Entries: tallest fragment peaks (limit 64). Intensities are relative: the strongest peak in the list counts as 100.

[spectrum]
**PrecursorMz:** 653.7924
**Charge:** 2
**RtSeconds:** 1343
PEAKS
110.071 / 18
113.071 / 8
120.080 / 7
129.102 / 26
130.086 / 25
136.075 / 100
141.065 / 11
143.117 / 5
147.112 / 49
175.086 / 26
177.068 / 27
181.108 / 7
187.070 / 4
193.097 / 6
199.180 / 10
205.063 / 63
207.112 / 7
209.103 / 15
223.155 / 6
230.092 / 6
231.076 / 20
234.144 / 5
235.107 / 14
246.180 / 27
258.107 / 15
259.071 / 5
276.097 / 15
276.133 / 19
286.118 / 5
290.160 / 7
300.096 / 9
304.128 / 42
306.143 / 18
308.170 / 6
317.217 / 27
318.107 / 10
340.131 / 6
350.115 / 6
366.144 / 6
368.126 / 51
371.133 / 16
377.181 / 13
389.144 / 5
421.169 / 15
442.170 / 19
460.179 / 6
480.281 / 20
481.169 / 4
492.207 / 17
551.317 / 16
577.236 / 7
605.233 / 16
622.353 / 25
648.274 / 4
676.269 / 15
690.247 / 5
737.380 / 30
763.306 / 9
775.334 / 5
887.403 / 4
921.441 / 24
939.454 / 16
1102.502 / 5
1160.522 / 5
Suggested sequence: M[+15.9949]GYW[+15.9949]DAAYAVK
Confidence in the match: probable
Runners-up: none close
Calculated mass: 1305.5700 Da | Error: +0.2 ppm | Matched intensity: 69% | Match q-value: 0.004 | Precursor neutral mass: 1305.570 Da | Stretches of unproven order: M1-G2
Peak assignments:
- 147.112: y1
- 246.180: y2
- 317.217: y3
- 480.281: y4
- 551.317: y5
- 622.353: y6
- 737.380: y7
- 939.454: y8
- 205.063: b2
- 368.126: b3
- 129.102: y1-H2O
- 130.086: y1-NH3
- 921.441: y8-H2O
- 141.065: b2-CH4SO
- 304.128: b3-CH4SO
- 350.115: b3-H2O
- 763.306: b7-CH4SO
- 177.068: a2
- 340.131: a3
- 187.070: internal DA
- 207.112: internal AY-CO
- 235.107: internal AY
- 258.107: internal DAA
- 306.143: internal AAY
- 318.107: internal W[+15.9949]D
- 366.144: internal YW[+15.9949]
- 377.181: internal AAYA
- 389.144: internal W[+15.9949]DA
- 421.169: internal DAAY
- 460.179: internal W[+15.9949]DAA
- 481.169: internal YW[+15.9949]D
- 136.075: imm. Y

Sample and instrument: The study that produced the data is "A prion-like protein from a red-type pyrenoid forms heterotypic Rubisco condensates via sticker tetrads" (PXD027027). The analysed material came from Phaeodactylum tricornutum CCAP 1055/1. Co-immunoprecipitation of Rubisco from the diatom Phaeodactylum tricornutum was used to identify Rubisco-interacting proteins that could scaffold the pyrenoid, leading to the linker protein PYCO1. Pull-downs with an anti-Rubisco large subunit antibody were done with or without prior in vivo crosslinking with DSP to capture transient interactions. Sample details: strain: CCAP 1055/1; material: cells, soluble lysate fraction; extract: anti-Rubisco co-immunoprecipitation. Enzyme used for proteolysis: trypsin. Fragmentation by HCD; spectra measured on Q Exactive.